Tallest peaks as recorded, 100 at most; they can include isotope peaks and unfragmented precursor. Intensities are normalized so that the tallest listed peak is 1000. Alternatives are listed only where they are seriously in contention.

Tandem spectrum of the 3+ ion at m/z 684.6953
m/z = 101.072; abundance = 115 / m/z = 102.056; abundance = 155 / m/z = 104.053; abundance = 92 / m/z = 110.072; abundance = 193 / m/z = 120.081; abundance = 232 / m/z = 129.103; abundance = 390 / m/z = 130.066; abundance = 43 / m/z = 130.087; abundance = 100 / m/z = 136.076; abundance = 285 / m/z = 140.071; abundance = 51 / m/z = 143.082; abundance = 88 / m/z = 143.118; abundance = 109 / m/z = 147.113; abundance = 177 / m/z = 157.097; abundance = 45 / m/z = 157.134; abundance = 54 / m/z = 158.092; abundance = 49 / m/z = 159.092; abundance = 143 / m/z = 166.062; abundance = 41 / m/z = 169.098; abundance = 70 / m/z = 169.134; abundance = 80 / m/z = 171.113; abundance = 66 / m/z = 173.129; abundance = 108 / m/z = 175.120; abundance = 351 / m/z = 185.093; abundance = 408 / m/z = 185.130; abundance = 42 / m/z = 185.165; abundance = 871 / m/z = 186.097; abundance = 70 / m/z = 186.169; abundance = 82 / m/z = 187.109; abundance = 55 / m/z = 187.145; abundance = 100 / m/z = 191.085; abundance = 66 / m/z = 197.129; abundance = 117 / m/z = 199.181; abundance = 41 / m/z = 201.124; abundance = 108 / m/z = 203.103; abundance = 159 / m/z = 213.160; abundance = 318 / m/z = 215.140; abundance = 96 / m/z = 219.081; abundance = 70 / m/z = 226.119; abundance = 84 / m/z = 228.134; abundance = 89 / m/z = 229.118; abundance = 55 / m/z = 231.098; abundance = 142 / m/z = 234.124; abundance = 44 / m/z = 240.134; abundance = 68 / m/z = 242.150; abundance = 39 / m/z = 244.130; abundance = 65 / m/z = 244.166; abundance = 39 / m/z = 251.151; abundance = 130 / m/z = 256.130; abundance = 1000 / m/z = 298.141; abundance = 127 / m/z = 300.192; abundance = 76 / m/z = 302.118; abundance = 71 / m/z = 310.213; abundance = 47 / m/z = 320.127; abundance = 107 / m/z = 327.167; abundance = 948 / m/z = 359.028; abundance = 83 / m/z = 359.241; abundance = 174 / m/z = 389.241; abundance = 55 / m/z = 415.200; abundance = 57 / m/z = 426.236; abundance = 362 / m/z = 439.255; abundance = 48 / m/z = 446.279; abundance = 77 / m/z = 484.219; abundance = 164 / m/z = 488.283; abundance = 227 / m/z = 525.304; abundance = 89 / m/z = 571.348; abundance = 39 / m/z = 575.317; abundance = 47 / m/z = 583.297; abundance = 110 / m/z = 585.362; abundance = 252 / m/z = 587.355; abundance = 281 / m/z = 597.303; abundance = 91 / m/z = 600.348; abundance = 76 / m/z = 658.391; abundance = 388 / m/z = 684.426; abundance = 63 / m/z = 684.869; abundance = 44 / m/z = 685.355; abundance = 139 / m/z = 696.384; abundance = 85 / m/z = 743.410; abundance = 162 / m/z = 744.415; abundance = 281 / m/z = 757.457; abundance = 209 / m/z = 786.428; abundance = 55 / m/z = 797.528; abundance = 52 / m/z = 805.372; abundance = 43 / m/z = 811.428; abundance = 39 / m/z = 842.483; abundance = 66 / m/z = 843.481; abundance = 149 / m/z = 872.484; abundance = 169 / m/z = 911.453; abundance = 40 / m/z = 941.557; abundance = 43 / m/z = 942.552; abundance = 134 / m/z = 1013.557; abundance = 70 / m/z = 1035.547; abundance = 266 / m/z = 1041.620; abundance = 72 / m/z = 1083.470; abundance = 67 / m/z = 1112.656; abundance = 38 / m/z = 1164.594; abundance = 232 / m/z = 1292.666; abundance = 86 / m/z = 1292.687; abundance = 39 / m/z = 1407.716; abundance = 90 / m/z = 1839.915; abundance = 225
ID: IVSMTLDKEYDVAVEAIR - firm
Modifications: none | Theoretical neutral mass: 2051.0609 Da | Precursor mass error: +1.5 ppm | Intensity explained: 34% | Bonds covered: 14 of 17 | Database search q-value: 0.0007 | Taxon: Homo sapiens | Order not fixed by the main ion series: I1-V2, T5-L6, A16-I17
Peak annotations:
- y1, 175.12
- y3, 359.24
- y4, 488.28
- y5, 587.36
- y6, 658.39
- y7, 757.46
- y8, 872.48
- y9, 1035.55
- y10, 1164.59
- y11, 1292.69
- y12, 1407.72
- y14++, 811.43
- y16, 1839.92
- b2, 213.16
- b3, 300.19
- y1-NH3, 158.09
- y16-H2O++, 911.45
- a2, 185.17
- internal-SMT-H2O, 302.12
- internal-SMT, 320.13
- Imm-E, 102.06
- Imm-M, 104.05
- Imm-Y, 136.08
- a2 isotope, 186.17

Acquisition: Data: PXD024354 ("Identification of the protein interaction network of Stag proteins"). The sample originates from Homo sapiens. Recorded for this sample: strain: HCT116 RAD21-mAID-mClover OsTIR1; material: chromatin-bound protein immunoprecipitate. Protein digestion was performed with trypsin. Mass spectrometer: Q Exactive. Multiply charged fragments may be listed at their singly charged m/z, since the data were charge-deconvoluted.